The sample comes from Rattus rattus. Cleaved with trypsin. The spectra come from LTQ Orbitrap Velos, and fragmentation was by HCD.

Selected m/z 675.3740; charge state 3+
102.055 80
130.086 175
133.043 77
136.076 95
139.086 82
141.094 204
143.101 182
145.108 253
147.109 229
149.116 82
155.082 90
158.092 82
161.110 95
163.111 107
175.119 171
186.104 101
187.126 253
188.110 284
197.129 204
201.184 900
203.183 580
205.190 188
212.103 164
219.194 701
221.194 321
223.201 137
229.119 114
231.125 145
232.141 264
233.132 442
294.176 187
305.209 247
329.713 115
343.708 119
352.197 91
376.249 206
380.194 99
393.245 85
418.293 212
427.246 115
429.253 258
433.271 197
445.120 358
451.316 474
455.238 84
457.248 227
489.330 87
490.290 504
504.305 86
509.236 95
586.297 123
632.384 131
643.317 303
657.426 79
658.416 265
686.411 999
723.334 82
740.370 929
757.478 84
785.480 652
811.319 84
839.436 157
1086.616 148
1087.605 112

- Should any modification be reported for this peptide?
  Yes. What should be reported: an iTRAQ 8-plex tag on the N-terminus.

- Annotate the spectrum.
  175.119 y1 +R, 232.141 y2 +G, 586.297 y6, 643.317 y7 +G, 740.370 y8 +P, 839.436 y9 +V, 376.249 b1 +(+304.21)-A, 433.271 b2 +G, 490.290 b3 +G, 686.411 b5 +PV, 785.480 b6 +V, 1086.616 b9 +VSD, 158.092 y1-NH3, 723.334 y8-NH3, 658.416 a5, 757.478 a6, 212.103 GGP internal, 380.194 PGGPA internal, 509.236 PGGPAE internal, 102.055 immonium E, 305.209 whole tag, 1087.605 b9+i

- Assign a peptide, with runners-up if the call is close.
  #1 (+304.21)-AGGPVVVSDVVPGGPAEGR (0.99)

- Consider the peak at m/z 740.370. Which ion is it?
  It is y8 at m/z 740.370: the last 8 residues (PGGPAEGR), charge 1+.

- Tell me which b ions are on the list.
  b1, b2, b3, b5, b6 and b9.

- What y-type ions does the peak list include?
  y1, y2, y6, y7, y8 and y9.

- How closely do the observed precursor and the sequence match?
  Taking 675.3741 as the calculated m/z, the error equals -0.2 ppm.